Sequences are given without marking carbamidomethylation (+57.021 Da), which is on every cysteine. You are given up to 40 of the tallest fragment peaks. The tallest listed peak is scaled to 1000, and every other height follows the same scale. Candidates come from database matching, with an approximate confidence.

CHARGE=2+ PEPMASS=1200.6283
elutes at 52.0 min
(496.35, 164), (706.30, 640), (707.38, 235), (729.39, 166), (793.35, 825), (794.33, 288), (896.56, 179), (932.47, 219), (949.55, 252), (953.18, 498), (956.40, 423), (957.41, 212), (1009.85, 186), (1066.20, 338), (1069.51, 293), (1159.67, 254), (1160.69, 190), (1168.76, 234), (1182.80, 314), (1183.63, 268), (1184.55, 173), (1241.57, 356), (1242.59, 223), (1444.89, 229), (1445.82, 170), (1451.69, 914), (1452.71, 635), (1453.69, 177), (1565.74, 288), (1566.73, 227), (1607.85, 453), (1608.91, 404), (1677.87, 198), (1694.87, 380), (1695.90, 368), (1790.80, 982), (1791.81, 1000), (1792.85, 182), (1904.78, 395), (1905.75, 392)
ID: GLVLINPQNPLGDIYSPDSLM(ox)K
Estimated confidence: 0.99
Formula: C107H174N26O34S
Calculated monoisotopic mass: 2399.2406 Da
Precursor error: +0.6 ppm
Share of listed intensity explained: 89%
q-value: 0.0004
Order not shown by the fragments: G1-V3, P10-L11, P17-K22
Assignments: b5 at 496.35; y6 at 706.30; b7 at 707.38; y7 at 793.35; y7 13C at 794.33; b9-NH3 at 932.47; b9 at 949.55; y17^2+ at 953.18; y8 at 956.40; y8 13C at 957.41; y18^2+ at 1009.85; y19^2+ at 1066.20; y9 at 1069.51; b11 at 1159.67; b11 13C at 1160.69; y10 at 1184.55; y11 at 1241.57; y11 13C at 1242.59; b14 at 1444.89; b14 13C at 1445.82; y13 at 1451.69; y13 13C at 1452.71; y14 at 1565.74; y14 13C at 1566.73; b15 at 1607.85; b15 13C at 1608.91; b16-NH3 at 1677.87; b16 at 1694.87; b16 13C at 1695.90; y16 at 1790.80; y16 13C at 1791.81; y17 at 1904.78; y17 13C at 1905.75

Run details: Experimental condition: run type: standard; material: synthetic tryptic peptide pool. The spectra come from Orbitrap Fusion ETD, and fragmentation was by CID. Fragment m/z values are accurate only to about 0.5. Source: synthetic peptides.